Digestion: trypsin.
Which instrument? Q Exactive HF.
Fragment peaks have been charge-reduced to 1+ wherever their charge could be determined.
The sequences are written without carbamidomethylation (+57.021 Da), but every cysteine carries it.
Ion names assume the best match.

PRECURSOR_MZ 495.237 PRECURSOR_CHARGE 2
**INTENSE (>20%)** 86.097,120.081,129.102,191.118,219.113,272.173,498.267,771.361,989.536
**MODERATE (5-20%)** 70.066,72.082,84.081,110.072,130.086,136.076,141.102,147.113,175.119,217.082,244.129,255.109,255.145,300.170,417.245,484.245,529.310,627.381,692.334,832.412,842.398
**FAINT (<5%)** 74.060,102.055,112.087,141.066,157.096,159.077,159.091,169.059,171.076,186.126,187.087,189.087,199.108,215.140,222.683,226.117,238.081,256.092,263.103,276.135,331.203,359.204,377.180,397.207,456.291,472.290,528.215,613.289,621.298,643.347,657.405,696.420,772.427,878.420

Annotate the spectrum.
175.119  y1
272.173  y2
498.267  y4
613.289  y5
771.361  y7
842.398  y8
219.113  b2
276.135  b3
377.180  b4
255.145  y2-NH3
191.118  a2
141.066  int. GT-H2O
159.077  int. GT
189.087  int. TD-CO
217.082  int. TD
70.066  immonium P
74.060  immonium T
102.055  immonium E
112.087  immonium R-NH3
120.081  immonium F

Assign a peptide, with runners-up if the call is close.
FAGTDPEPR
Conf.: 0.99
Close rivals: nothing close

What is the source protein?
Rhodanese domain-containing protein (BJF96_g711, A0A2J8CFZ1), residues 228 to 236.

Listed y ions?
y1, y2, y4, y5, y7 and y8.

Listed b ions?
b2, b3 and b4.

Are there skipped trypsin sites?
Zero.